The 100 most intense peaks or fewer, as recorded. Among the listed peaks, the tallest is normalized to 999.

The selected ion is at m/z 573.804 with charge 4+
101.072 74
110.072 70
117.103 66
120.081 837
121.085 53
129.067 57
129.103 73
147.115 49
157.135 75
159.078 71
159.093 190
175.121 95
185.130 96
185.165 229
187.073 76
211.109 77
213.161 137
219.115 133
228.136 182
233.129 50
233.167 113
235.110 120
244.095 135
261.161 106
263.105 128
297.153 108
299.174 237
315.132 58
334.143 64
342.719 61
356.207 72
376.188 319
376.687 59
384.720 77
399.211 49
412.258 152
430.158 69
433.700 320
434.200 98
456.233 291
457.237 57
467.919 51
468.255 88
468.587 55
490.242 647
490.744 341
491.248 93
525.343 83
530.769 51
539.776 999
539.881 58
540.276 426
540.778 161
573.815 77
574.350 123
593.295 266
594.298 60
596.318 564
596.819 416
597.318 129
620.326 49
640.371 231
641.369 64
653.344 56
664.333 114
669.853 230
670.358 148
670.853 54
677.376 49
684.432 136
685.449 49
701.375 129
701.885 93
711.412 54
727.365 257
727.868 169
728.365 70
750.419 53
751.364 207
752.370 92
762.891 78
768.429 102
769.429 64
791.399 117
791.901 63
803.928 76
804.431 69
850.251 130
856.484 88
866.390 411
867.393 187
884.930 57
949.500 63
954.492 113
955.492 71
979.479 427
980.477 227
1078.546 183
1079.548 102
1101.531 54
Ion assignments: 175.121 [y1+], 399.211 [y3+], 456.233 [y4+], 593.295 [y5+], 297.153 [y5++], 664.333 [y6+], 751.364 [y7+], 376.188 [y7++], 866.390 [y8+], 433.700 [y8++], 979.479 [y9+], 490.242 [y9++], 1078.546 [y10+], 539.776 [y10++], 596.318 [y11++], 669.853 [y12++], 727.365 [y13++], 762.891 [y14++], 791.399 [y15++], 228.136 [b2+], 299.174 [b3+], 412.258 [b4+], 525.343 [b5+], 640.371 [b6+], 711.412 [b7+], 768.429 [b8+], 954.492 [b10+], 530.769 [y10-H2O++], 211.109 [b2-NH3+], 750.419 [b8-H2O+], 129.067 [int. AG], 157.135 [int. AL-CO], 159.078 [int. SA], 185.130 [int. AL], 185.165 [int. LV-CO], 187.073 [int. DA], 213.161 [int. LV], 233.167 [int. FL-CO], 235.110 [int. DF-CO], 244.095 [int. DAG], 261.161 [int. FL], 263.105 [int. DF], 315.132 [int. DAGA], 334.143 [int. ADF], 101.072 [immonium Q], 110.072 [immonium H], 120.081 [immonium F], 121.085 [immonium F 13C], 376.687 [y7++ 13C], 434.200 [y8++ 13C], 457.237 [y4+ 13C], 490.744 [y9++ 13C], 491.248 [y9++ 13C2], 540.276 [y10++ 13C], 540.778 [y10++ 13C2], 594.298 [y5+ 13C], 596.819 [y11++ 13C], 597.318 [y11++ 13C2], 641.369 [b6+ 13C], 670.358 [y12++ 13C], 670.853 [y12++ 13C2], 727.868 [y13++ 13C], 728.365 [y13++ 13C2], 752.370 [y7+ 13C], 769.429 [b8+ 13C], 791.901 [y15++ 13C], 867.393 [y8+ 13C], 955.492 [b10+ 13C], 980.477 [y9+ 13C], 1079.548 [y10+ 13C]
Leading candidate: VQALLDAGADFLVLDSAHGHSR
Certainty: 0.99
Calculated mass: 2291.1658 Da
Matched intensity: 84%
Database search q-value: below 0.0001
Protein: Inosine-5'-monophosphate dehydrogenase (guaB, A0A4P6HQZ5)
Residues whose order the peaks leave open: V1-Q2, H20-S21

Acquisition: Conditions of this sample: material: cells; genotype: wild type; treatment: electron donor: methanol; dose: 20 mM; medium: sulfate basal medium with cobalt and vitamin B12; time: mid-exponential phase. Proteolytic enzyme: trypsin. Spectra from Orbitrap Exploris 480, fragmentation method HCD.